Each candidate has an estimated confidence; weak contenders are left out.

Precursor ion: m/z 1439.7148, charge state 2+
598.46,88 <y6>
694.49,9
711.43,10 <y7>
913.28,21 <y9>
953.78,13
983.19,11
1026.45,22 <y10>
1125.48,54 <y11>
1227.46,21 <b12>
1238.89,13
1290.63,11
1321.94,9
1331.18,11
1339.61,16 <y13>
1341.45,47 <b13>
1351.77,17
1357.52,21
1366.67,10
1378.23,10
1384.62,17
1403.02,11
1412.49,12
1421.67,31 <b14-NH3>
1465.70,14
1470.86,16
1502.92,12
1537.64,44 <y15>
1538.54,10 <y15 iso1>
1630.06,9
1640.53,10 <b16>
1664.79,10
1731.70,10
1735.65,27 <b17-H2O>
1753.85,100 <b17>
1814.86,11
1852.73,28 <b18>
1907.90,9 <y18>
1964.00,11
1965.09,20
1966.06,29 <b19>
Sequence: AGGLGDVIC[Carbamidomethyl]QQQNPTTIVIDSLPDAPAQ (probable, 90%)
Elemental formula: C122H200N34O44S; Error: -1.0 ppm; Explained intensity: 66%; Taxon: Verticillium longisporum; Precursor neutral mass: 2877.415 Da; Cleavage: one end was not made by the enzyme; Order taken from the database: A1-Q10, P14-T15, D20-S21, P23-Q28

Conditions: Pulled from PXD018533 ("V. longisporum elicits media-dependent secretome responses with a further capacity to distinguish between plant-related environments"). Organism: Verticillium longisporum. The proteins had been digested by trypsin. Recorded with CID fragmentation (instrument: LTQ Orbitrap Velos). Fragments were measured at unit resolution, so match them within 0.5 m/z.